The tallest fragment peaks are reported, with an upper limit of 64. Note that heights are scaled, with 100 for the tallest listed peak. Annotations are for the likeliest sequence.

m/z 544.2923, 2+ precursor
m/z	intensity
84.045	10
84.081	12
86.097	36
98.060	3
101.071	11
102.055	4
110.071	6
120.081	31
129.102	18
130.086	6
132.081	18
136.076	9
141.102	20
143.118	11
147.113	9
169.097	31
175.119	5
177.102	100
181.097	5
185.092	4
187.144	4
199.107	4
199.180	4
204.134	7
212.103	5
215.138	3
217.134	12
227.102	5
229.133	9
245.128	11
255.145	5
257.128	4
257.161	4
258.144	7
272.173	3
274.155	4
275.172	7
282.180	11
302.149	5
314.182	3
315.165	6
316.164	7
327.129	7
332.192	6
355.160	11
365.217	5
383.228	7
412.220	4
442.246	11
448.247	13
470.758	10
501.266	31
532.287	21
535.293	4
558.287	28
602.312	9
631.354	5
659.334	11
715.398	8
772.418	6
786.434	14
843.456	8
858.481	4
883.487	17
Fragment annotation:
147.113: y1 +K
275.172: y2 +Q
501.266: y4 +PE
602.312: y5 +T
715.398: y6 +L
786.434: y7 +A
883.487: y8 +P
442.246: y8++
302.149: b2 +[Carbamidomethyl]-FP
129.102: y1-H2O
130.086: y1-NH3
257.161: y2-H2O
258.144: y2-NH3
177.102: a1
274.155: a2
141.102: int. PA-CO
169.097: int. PA
181.097: int. TP-H2O
187.144: int. LT-CO
199.107: int. TP
215.138: int. LT
227.102: int. PE
282.180: int. PAL
355.160: int. PEQ
383.228: int. PALT
84.045: E-H2O immonium
84.081: K-NH3 immonium
86.097: L/I immonium
101.071: Q immonium
102.055: E immonium
120.081: F immonium
Suggested sequence: [Carbamidomethyl]-FPALTPEQK - favoured, 75%; alternatively something unlisted - outside chance, 25%

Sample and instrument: Sample conditions: material: liver. Enzyme used for proteolysis: trypsin. The data were collected using HCD fragmentation.